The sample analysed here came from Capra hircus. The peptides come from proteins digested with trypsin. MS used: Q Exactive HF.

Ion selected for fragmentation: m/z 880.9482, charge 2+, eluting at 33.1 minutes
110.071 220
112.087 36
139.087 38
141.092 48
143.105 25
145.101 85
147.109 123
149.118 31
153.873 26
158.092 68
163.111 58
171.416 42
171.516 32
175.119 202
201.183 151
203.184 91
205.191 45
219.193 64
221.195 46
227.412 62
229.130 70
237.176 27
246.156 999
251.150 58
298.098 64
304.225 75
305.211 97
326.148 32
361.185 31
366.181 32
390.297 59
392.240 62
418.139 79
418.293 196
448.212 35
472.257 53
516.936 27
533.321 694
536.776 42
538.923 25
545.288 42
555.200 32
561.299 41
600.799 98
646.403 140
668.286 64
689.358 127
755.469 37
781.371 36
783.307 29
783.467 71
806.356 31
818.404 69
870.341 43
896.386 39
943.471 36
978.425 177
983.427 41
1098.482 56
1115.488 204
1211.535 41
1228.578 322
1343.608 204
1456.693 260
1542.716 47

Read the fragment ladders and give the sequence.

The precursor m/z of 880.9482 at charge 2+ translates to a neutral mass of 1759.882 Da.

Starting from water plus a proton (19.018), the y series reads from the C-terminus:
y1 175.119: +156.101 = R
y2 246.156: +71.037 = A
y3 361.185: +115.029 = D
y4 448.212: +87.027 = S
y5 561.299: +113.087 = L/I
y6 689.358: +128.059 = Q
y7 818.404: +129.046 = E
y8 978.425: +160.021 = C(+57.02)
y9 1115.488: +137.063 = H
y10 1228.578: +113.090 = L/I
y11 1343.608: +115.030 = D
Interval from the last y ion to the full peptide (MH+): 417.28 = L/I with the terminal +304.21

b series, N-terminal end first, starting from the mass of a proton (1.007):
b1 418.293: +417.286 = L/I with the terminal +304.21
b2 533.321: +115.028 = D
b3 646.403: +113.082 = L/I
b4 783.467: +137.064 = H

The peptide [iTRAQ8plex]-LDIHC[Carbamidomethyl]EQLSDAR is the match, with a theoretical mass of 1759.883 Da. Note that the steps do not separate L from I.

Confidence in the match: 99%
Fragment annotation: 110.071 immonium H | 112.087 immonium R-NH3 | 158.092 y1-NH3 | 175.119 y1 | 229.130 y2-NH3 | 246.156 y2 | 251.150 int. IH | 298.098 int. HC[Carbamidomethyl] | 305.211 cleaved tag | 361.185 y3 | 390.297 a1 | 418.139 int. C[Carbamidomethyl]EQ | 418.293 b1 | 448.212 y4 | 533.321 b2 | 536.776 b6^2 | 555.200 int. HC[Carbamidomethyl]EQ | 561.299 y5 | 600.799 b7^2 | 646.403 b3 | 689.358 y6 | 755.469 a4 | 783.467 b4 | 818.404 y7 | 978.425 y8 | 1098.482 y9-NH3 | 1115.488 y9 | 1211.535 y10-NH3 | 1228.578 y10 | 1343.608 y11